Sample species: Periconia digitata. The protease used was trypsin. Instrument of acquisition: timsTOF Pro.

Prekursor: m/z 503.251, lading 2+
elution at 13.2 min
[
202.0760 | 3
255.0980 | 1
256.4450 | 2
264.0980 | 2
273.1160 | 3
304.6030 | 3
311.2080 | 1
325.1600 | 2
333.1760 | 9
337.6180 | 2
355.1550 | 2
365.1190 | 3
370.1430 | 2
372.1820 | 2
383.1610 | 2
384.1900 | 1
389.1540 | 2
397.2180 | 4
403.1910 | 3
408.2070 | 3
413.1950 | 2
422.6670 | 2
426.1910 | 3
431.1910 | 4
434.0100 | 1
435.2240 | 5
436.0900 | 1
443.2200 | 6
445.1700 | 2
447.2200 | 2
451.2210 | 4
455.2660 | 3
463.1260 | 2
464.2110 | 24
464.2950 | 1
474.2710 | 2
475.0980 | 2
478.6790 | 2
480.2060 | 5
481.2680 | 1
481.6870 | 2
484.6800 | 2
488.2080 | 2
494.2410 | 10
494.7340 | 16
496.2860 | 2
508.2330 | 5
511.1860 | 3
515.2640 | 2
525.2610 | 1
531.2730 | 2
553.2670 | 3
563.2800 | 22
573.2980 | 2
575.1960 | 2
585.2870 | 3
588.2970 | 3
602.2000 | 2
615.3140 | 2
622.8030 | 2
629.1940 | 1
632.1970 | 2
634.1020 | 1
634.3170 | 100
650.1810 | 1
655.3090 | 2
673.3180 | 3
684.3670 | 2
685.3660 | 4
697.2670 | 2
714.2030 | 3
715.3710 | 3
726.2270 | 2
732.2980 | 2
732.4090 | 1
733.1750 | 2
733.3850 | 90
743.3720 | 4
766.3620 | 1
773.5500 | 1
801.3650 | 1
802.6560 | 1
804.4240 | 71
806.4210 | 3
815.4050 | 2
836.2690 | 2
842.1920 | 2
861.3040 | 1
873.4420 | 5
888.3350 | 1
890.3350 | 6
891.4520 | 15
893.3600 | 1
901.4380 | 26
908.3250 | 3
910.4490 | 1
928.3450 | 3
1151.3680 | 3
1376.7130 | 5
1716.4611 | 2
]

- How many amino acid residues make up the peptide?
  Its length is 10 residues.

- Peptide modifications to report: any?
  Negative.

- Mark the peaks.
  - 333.1760: y3 +EGK
- 464.2110: y4 +M
- 563.2800: y5 +V
- 634.3170: y6 +A
- 733.3850: y7 +V
- 804.4240: y8 +A
- 891.4520: y9 +S
- 273.1160: b3 +NSA
- 372.1820: b4 +V
- 443.2200: b5 +A
- 715.3710: y7-H2O
- 873.4420: y9-H2O
- 355.1550: b4-NH3
- 426.1910: b5-NH3
- 525.2610: b6-NH3
- 655.3090: b7-H2O
- 494.2410: prec-H2O 2+
- 494.7340: prec-NH3 2+
- 431.1910: internal-AVME

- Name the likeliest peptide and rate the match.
  1. NSAVAVMEGK [0.99]

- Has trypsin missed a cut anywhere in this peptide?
  There are none.

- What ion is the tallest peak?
  The ion y6 gives the peak at m/z 634.3170; it corresponds to the last 6 residues (AVMEGK), charge 1+.

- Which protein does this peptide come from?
  Iron-sulfur cluster biogenesis chaperone, mitochondrial (PDIGIT_LOCUS10318, A0A9W4UK86), residues 59 to 68.

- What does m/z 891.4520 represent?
  The annotation at m/z 891.4520 is y9, which stands for the last 9 residues (SAVAVMEGK), charge 1+.